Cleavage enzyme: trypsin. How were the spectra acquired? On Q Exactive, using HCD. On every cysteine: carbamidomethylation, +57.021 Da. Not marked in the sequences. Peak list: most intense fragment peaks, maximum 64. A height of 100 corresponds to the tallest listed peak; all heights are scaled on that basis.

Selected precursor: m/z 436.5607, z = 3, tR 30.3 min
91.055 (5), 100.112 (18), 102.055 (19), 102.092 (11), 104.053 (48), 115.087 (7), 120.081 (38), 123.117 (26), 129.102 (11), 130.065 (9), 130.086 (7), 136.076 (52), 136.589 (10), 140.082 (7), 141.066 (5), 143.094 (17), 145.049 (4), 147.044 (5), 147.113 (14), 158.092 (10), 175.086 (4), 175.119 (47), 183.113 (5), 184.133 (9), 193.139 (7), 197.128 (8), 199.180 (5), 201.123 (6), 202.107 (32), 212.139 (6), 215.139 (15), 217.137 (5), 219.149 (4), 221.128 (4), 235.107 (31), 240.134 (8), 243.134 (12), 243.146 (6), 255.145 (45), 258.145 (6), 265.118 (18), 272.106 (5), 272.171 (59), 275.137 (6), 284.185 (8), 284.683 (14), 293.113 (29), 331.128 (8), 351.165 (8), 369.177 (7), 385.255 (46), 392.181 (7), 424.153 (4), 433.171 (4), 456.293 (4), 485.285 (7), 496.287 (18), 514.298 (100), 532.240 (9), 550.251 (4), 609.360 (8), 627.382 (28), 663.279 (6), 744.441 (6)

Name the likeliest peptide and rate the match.
YEVGTMIEIPR 0.99

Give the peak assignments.
102.055 imm E | 104.053 imm M | 136.076 imm Y | 136.589 y2²⁺ | 158.092 y1-NH3 | 175.119 y1 | 215.139 internal IE-CO | 240.134 internal VGT-H2O | 243.134 internal IE | 255.145 y2-NH3 | 258.145 internal VGT | 265.118 a2 | 272.171 y2 | 293.113 b2 | 385.255 y3 | 392.181 b3 | 496.287 y4-H2O | 514.298 y4 | 532.240 b5-H2O | 550.251 b5 | 627.382 y5 | 663.279 b6-H2O